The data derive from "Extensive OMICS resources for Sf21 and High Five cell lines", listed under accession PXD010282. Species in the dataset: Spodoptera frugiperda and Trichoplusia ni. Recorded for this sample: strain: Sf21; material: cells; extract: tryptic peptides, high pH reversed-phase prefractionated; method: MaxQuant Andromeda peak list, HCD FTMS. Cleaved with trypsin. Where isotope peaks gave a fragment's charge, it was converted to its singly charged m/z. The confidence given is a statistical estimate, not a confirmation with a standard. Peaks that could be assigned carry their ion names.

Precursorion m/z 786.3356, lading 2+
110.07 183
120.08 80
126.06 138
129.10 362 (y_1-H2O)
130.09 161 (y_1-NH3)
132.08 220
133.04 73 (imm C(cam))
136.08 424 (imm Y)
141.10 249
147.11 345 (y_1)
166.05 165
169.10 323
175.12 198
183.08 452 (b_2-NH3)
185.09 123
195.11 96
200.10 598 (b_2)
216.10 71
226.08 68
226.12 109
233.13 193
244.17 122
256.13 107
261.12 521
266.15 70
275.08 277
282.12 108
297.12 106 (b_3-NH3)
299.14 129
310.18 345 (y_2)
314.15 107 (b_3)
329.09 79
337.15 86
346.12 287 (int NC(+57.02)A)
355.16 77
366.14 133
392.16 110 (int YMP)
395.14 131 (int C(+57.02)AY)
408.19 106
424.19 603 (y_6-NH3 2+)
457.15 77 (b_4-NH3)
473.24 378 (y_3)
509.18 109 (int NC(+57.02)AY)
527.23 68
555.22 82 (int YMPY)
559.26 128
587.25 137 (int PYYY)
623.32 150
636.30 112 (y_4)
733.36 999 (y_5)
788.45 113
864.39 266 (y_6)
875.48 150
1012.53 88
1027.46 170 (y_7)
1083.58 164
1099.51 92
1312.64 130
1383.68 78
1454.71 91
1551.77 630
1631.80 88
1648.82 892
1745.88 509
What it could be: {"AQNC(+57.02)AYMPYYYK": "99%"}
PTMs: carbamidomethylation on C4
Formula: C72H98N16O20S2
Theoretical neutral mass: 1570.6585 Da
Error: -1.2 ppm
Bond coverage: 9 of 11
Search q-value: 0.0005
Precursor neutral mass: 1570.657 Da